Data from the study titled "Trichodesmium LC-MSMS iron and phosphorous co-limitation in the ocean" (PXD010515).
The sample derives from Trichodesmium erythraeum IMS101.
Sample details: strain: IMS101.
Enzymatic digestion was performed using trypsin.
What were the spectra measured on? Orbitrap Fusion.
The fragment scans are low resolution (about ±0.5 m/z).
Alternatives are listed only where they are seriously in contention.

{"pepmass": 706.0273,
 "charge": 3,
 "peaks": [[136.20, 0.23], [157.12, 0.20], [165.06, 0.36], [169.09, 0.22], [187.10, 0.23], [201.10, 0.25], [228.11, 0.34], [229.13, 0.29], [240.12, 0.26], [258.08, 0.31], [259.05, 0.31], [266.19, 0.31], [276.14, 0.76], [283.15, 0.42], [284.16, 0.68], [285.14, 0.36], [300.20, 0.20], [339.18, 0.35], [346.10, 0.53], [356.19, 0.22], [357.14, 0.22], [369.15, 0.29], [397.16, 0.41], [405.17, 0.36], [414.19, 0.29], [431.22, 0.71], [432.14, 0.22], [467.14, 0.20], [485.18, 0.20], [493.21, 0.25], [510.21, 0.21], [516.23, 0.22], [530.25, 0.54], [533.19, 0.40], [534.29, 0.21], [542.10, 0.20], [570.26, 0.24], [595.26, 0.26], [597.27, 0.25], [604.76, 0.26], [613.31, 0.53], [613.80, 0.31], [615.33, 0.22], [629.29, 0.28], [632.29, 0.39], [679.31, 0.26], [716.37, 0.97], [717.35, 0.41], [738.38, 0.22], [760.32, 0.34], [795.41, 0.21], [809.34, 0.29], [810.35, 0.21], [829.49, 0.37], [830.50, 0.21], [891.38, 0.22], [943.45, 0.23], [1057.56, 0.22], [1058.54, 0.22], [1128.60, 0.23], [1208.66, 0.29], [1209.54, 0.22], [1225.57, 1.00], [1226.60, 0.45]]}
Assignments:
* 258.08 = b2-H2O
* 266.19 = y2-H2O
* 276.14 = b2
* 284.16 = y2
* 405.17 = b3
* 414.19 = y3-NH3
* 431.22 = y3
* 432.14 = y3 isotope
* 516.23 = b4-NH3
* 530.25 = y4
* 533.19 = b4
* 613.31 = y11++
* 615.33 = b5-NH3
* 629.29 = y5
* 632.29 = b5
* 679.31 = y12++
* 716.37 = y6
* 717.35 = y6 isotope
* 760.32 = b6
* 829.49 = y7
* 830.50 = y7 isotope
* 891.38 = b7
* 943.45 = y8
* 1057.56 = y9
* 1128.60 = y10
* 1208.66 = y11-NH3
* 1209.54 = y11-NH3 isotope
* 1225.57 = y11
* 1226.60 = y11 isotope
Top hit: FQEQVQMPANNLSVVFHK
Certainty: confident
PTMs: none | Formula: C95H146N26O27S | Calculated mass: 2115.0571 Da | Error: +1.4 ppm | Cleavages seen: 15 of 17 | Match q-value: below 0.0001 | Source protein: SAM-dependent methyltransferase (Tery_4757, Q10VL3) | Position in protein: 189-206 | Taxon: Trichodesmium erythraeum | Observed mass: 2115.060 Da